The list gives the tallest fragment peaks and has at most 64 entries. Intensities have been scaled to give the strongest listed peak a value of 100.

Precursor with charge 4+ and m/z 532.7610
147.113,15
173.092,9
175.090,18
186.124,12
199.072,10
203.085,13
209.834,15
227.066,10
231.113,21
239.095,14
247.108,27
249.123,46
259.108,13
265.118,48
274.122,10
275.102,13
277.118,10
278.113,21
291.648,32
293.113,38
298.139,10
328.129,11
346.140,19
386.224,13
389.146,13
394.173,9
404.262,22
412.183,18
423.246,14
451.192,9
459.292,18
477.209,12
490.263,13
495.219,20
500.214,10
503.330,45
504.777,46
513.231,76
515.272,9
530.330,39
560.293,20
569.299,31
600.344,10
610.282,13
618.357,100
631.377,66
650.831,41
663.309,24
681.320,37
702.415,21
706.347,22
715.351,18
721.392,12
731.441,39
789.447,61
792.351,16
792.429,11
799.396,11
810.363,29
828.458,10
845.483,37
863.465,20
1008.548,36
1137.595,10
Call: EDGKTPAEYEYNIDVTRK (0.99)
Modified residues: none
Theoretical neutral mass: 2127.0120 Da
Cleavages seen: 11 of 17
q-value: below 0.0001
Residues the ladder does not order: E1-T5, P6-A7, T16-R17
Matched peaks: 147.113 y1, 404.262 y3, 503.330 y4, 618.357 y5, 731.441 y6, 845.483 y7, 423.246 y7++, 1008.548 y8, 504.777 y8++, 1137.595 y9, 569.299 y9++, 650.831 y10++, 715.351 y11++, 799.396 y13++, 600.344 y5-H2O, 828.458 y7-NH3, 560.293 y9-H2O++, 706.347 y11-H2O++, 227.066 b2-H2O, 412.183 b4-H2O, 513.231 b5-H2O, 610.282 b6-H2O, 681.320 b7-H2O, 810.363 b8-H2O, 186.124 int. GK, 265.118 int. EY-CO, 275.102 int. EY-H2O, 278.113 int. YN, 293.113 int. EY, 298.139 int. PAE
Looks chimeric with: EFSATAAAAVK (2+), giving 277.118 b2, 459.292 y5, 530.330 y6, 631.377 y7, 702.415 y8, 789.447 y9

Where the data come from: This sample is of Cupriavidus necator H16 origin. Recorded for this sample: strain: H16 (DSM 428); genome: GCA_000009285.2; material: whole cells; setting: chemostat steady state; medium: minimal medium, ammonium limitation (fructose carbon source); dilution rate: 0.20 per hour. Cleavage enzyme: trypsin. Run on Q Exactive HF, fragmented with HCD.